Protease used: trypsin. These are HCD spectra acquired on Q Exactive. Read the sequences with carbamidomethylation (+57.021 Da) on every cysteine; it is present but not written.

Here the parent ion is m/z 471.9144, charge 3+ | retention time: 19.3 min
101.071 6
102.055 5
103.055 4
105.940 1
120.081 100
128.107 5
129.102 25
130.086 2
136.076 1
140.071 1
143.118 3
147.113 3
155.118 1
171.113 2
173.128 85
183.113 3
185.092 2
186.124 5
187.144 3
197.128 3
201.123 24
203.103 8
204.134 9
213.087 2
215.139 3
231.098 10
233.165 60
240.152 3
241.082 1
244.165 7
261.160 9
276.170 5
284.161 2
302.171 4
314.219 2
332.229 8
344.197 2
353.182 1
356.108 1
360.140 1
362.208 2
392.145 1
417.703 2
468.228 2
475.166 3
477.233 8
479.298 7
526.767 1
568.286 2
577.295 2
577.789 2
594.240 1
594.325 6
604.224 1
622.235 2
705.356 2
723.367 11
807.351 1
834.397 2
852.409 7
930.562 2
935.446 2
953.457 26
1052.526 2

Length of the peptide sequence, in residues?
12 residues in total.

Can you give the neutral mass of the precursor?
The neutral mass is 1412.721 Da, from (m/z − 1.00728) × 3.

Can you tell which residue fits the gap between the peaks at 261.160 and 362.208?
The interval measures 101.048 and matches threonine (T), residue mass 101.048.

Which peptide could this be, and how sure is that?
FITVTEQ[Deamidated]DFKGK (confidence 99%)

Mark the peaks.
147.113 y1, 204.134 y2, 332.229 y3, 479.298 y4, 240.152 y4^2, 594.325 y5, 723.367 y6, 852.409 y7, 953.457 y8, 477.233 y8^2, 1052.526 y9, 526.767 y9^2, 577.295 y10^2, 261.160 b2, 362.208 b3, 129.102 y1-18, 130.086 y1-17, 186.124 y2-18, 314.219 y3-18, 705.356 y6-18, 353.182 y6-18^2, 834.397 y7-18, 417.703 y7-18^2, 468.228 y8-18^2, 568.286 y10-18^2, 344.197 b3-18, 233.165 a2, 173.128 internal TV-28, 183.113 internal TV-18, 187.144 internal IT-28, 197.128 internal IT-18, 201.123 internal TV, 203.103 internal TE-28, 213.087 internal TE-18, 215.139 internal IT, 231.098 internal TE, 276.170 internal FK, 284.161 internal TVT-18, 302.171 internal TVT, 360.140 internal TEQ[Deamidated], 392.145 internal Q[Deamidated]DF, 475.166 internal TEQ[Deamidated]D, 102.055 imm. E, 120.081 imm. F

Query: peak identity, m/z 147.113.
The peak at m/z 147.113 belongs to y1, i.e. the last residue (K), charge 1+.

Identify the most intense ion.
The m/z 120.081 peak is imm. F, meaning the immonium ion of phenylalanine.